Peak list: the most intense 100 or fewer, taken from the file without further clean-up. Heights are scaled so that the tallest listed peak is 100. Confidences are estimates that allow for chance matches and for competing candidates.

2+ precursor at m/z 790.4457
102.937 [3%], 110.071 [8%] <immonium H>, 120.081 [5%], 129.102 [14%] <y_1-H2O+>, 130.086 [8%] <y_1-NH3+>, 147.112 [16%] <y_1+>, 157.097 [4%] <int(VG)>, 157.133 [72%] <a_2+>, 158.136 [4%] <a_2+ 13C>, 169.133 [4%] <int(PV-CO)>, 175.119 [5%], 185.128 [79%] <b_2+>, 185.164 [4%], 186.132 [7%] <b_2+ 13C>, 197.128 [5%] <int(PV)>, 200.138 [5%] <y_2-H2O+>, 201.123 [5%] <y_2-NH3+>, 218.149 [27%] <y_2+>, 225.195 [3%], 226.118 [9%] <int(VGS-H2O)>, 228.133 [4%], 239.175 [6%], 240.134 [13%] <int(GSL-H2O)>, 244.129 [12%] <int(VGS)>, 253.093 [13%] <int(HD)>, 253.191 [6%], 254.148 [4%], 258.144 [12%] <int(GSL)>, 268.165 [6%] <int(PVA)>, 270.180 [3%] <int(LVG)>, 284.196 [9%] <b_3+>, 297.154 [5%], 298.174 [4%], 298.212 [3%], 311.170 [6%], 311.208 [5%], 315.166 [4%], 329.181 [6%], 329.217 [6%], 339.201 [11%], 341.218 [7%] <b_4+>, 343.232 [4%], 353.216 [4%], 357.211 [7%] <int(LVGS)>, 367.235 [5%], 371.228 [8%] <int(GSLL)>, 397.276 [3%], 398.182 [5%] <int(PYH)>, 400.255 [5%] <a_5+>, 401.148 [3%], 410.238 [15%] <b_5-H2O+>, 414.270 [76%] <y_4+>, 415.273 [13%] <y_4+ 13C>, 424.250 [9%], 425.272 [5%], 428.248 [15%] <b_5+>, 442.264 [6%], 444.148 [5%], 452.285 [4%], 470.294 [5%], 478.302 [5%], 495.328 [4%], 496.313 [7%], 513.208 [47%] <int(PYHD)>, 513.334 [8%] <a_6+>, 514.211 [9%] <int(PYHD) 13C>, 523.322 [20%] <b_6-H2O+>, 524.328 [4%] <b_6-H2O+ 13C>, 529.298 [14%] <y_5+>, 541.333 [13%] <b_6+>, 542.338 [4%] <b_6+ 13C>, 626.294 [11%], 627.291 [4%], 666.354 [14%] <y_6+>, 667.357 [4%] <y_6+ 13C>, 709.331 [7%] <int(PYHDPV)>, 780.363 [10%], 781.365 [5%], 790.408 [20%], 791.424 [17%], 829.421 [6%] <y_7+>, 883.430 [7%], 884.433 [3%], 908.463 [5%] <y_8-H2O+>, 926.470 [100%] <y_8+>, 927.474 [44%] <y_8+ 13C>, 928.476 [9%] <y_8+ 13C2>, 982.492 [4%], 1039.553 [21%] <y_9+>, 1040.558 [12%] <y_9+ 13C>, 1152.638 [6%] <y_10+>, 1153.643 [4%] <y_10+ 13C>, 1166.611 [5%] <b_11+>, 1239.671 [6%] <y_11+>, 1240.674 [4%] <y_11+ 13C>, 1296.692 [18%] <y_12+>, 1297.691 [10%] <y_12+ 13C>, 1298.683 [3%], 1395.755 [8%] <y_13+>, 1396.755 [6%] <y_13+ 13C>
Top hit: ALVGSLLPYHDPVAK
Conf.: 50%
Other possibilities: AIVGSLLPYHDPVAK 50%
The I/L forms fit the peaks equally well.
Neutral mass: 1578.877 Da

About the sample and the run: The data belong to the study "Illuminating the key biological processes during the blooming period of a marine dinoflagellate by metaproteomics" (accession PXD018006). The sample under study is from Prorocentrum donghaiense. Sample details: material: cells (field phytoplankton); setting: coastal sea, dinoflagellate bloom area; extract: tryptic peptides, high-pH reversed-phase fraction. The proteins had been digested by trypsin. Mass spectrometer Q Exactive HF, fragmentation HCD.